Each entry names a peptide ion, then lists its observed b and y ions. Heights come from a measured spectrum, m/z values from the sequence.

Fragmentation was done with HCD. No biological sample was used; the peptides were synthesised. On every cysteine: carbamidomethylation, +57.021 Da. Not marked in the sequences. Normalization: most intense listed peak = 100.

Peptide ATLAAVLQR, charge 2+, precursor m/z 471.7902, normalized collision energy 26
  871.5359	2.00 y8
  770.4883	47.00 y7
  657.4042	100.00 y6
  640.4028	2.00 b7
  586.3671	89.99 y5
  527.3188	3.00 b6
  515.3300	39.99 y4
  436.2716	3.00 y8++
  428.2504	7.00 b5
  416.2616	27.00 y3
  385.7478	16.00 y7++
  357.2133	16.00 b4
  303.1775	9.00 y2
  293.6872	1.00 y5++
  286.1761	11.00 b3
  175.1190	5.00 y1
  173.0921	20.00 b2

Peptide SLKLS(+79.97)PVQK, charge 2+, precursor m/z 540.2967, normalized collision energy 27
  933.4805	11.00 b8
  879.4700	54.98 y7
  805.4219	10.00 b7
  751.3750	39.99 y6
  638.2909	25.00 y5
  496.7806	12.00 y8++
  471.2926	60.01 y4
  442.3024	33.01 b4
  440.2386	100.00 y7++
  275.1714	27.00 y2
  201.1234	20.00 b2
  147.1128	46.00 y1

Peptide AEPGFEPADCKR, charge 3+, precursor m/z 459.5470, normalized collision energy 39
  1079.4939	14.00 y9
  1022.4724	4.00 y8
  875.4040	12.00 y7
  746.3614	100.00 y6
  649.3086	24.00 y5
  578.2715	26.00 y4
  540.2505	1.00 y9++
  463.2446	46.00 y3
  438.2056	2.00 y7++
  373.6843	32.01 y6++
  325.1580	2.00 y5++
  303.2139	8.00 y2
  289.6394	2.00 y4++
  232.1259	13.00 y3++
  201.0870	17.00 b2
  175.1190	35.01 y1

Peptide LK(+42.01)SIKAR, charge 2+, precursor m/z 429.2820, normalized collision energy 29
  744.4727	18.01 y6
  574.3671	100.00 y5
  487.3351	10.00 y4
  374.2510	8.00 y3
  372.7400	37.99 y6++
  371.2289	6.00 b3
  287.6872	3.00 y5++
  284.1969	21.00 b2
  246.1561	3.00 y2
  175.1190	7.00 y1

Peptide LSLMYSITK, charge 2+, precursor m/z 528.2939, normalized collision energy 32
  942.4965	87.01 y8
  855.4645	87.01 y7
  742.3804	100.00 y6
  695.3433	1.00 b6
  611.3399	87.99 y5
  608.3112	2.00 b5
  448.2766	32.01 y4
  445.2479	2.00 b4
  428.2359	5.00 y7++
  371.6938	2.00 y6++
  361.2445	13.00 y3
  314.2074	10.00 b3
  248.1605	32.01 y2
  201.1234	64.01 b2
  147.1128	11.00 y1

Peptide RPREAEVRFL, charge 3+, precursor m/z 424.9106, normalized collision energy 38
  863.4622	18.01 y7
  838.4530	7.00 b7
  739.3846	3.00 b6
  734.4196	26.00 y6
  663.3824	27.00 y5
  610.3420	2.00 b5
  558.8116	71.00 y9++
  534.3398	71.00 y4
  510.2853	4.00 y8++
  497.7807	2.00 b8++
  435.2714	18.01 y3
  419.7301	42.99 b7++
  370.1959	100.00 b6++
  332.1949	24.00 y5++
  305.6746	12.00 b5++
  279.1703	21.00 y2
  270.1561	17.00 b4++
  254.1611	34.01 b2
  205.6348	18.01 b3++
  132.1019	26.00 y1

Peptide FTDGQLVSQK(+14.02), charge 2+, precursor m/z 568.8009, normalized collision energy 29
  989.5262	15.00 y9
  888.4785	100.00 y8
  773.4516	15.00 y7
  716.4301	8.00 y6
  588.3715	18.01 y5
  495.2667	33.01 y9++
  475.2875	18.01 y4
  444.7429	4.00 y8++
  376.2191	24.00 y3
  289.1870	3.00 y2
  249.1234	25.00 b2
  161.1284	4.00 y1

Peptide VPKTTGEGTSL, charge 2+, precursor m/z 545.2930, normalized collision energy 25
  990.5102	23.00 y10
  958.4840	14.00 b10
  893.4575	16.00 y9
  871.4520	37.99 b9
  770.4043	9.00 b8
  765.3625	5.00 y8
  713.3828	11.00 b7
  664.3148	3.00 y7
  584.3402	3.00 b6
  563.2672	4.00 y6
  506.2457	1.00 y5
  495.7588	100.00 y10++
  479.7456	22.00 b10++
  436.2296	9.00 b9++
  426.2711	3.00 b4
  385.7058	1.00 b8++
  377.2031	4.00 y4
  325.2234	5.00 b3
  320.1816	4.00 y3
  219.1339	52.98 y2
  197.1284	8.00 b2
  132.1019	14.00 y1

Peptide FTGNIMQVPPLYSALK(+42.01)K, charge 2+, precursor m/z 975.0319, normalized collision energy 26
  1529.8760	1.00 y13
  1416.7920	16.00 y12
  1285.7515	7.00 y11
  1157.6929	14.00 y10
  1058.6245	100.00 y9
  961.5717	4.00 y8
  891.4393	15.00 b8
  792.3709	4.00 b7
  751.4349	2.00 y6
  664.3123	3.00 b6
  588.3715	3.00 y5
  533.2719	7.00 b5
  420.1878	4.00 b4
  317.2183	1.00 y2
  249.1234	1.00 b2

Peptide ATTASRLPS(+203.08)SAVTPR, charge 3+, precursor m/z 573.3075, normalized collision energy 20
  773.4152	100.00 y13++
  723.8754	4.00 b13++
  722.8914	30.00 y12++
  701.3940	13.00 b7
  687.3728	37.01 y11++
  643.8568	3.00 y10++
  565.8062	3.00 y9++
  509.2642	16.00 y8++
  472.2878	12.00 y4
  373.2194	3.00 y3
  351.2007	3.00 b7++
  345.1768	8.00 b4
  315.6821	2.00 y6++
  274.1397	2.00 b3
  173.0921	37.01 b2

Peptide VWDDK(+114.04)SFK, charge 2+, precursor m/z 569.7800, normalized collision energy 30
  1039.4844	37.01 y7
  853.4050	100.00 y6
  738.3781	16.00 y5
  623.3511	10.00 y4
  520.2458	15.00 y7++
  401.1819	2.00 b3
  381.2133	6.00 y3
  294.1812	3.00 y2
  286.1550	17.00 b2
  147.1128	4.00 y1

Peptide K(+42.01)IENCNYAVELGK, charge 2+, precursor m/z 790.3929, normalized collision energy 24
  1433.6730	1.00 b12
  1409.6730	8.00 y12
  1376.6515	6.00 b11
  1296.5889	100.00 y11
  1263.5674	8.00 b10
  1167.5463	37.99 y10
  1134.5248	10.00 b9
  1053.5034	18.01 y9
  1035.4564	7.00 b8
  964.4193	7.00 b7
  893.4727	13.00 y8
  801.3560	3.00 b6
  779.4298	9.00 y7
  705.3401	2.00 y12++
  687.3130	6.00 b5
  648.7981	3.00 y11++
  632.2874	1.00 b10++
  616.3665	17.00 y6
  567.7661	3.00 b9++
  545.3293	14.00 y5
  527.2824	7.00 b4
  518.2318	2.00 b8++
  446.2609	43.99 y4
  413.2395	22.00 b3
  317.2183	23.00 y3
  284.1969	54.00 b2
  204.1343	29.00 y2
  147.1128	3.00 y1

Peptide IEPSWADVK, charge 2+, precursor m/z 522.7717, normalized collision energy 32
  931.4520	5.00 y8
  802.4094	100.00 y7
  705.3566	37.01 y6
  618.3246	23.00 y5
  432.2453	16.00 y4
  401.7083	43.99 y7++
  361.2082	9.00 y3
  246.1812	37.99 y2
  243.1339	37.99 b2
  147.1128	23.00 y1

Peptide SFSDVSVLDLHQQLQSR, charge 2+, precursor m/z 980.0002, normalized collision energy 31
  1724.8926	3.00 y15
  1637.8606	3.00 y14
  1569.7908	2.00 b14
  1522.8336	6.00 y13
  1456.7067	3.00 b13
  1423.7653	64.01 y12
  1336.7332	31.01 y11
  1328.6481	5.00 b12
  1237.6648	100.00 y10
  1200.5895	8.00 b11
  1124.5807	95.02 y9
  1063.5306	3.00 b10
  1009.5538	81.01 y8
  950.4465	7.00 b9
  936.4841	1.00 y16++
  896.4697	96.00 y7
  862.9500	22.00 y15++
  835.4196	4.00 b8
  819.4339	9.00 y14++
  761.9205	22.00 y13++
  759.4108	66.99 y6
  722.3356	6.00 b7
  712.3862	32.01 y12++
  668.8702	12.00 y11++
  631.3522	40.99 y5
  623.2672	17.00 b6
  619.3360	16.00 y10++
  562.7940	6.00 y9++
  536.2351	22.00 b5
  505.2805	7.00 y8++
  503.2936	24.00 y4
  437.1667	66.02 b4
  390.2096	26.00 y3
  322.1397	14.00 b3
  262.1510	21.00 y2
  235.1077	58.98 b2
  175.1190	13.00 y1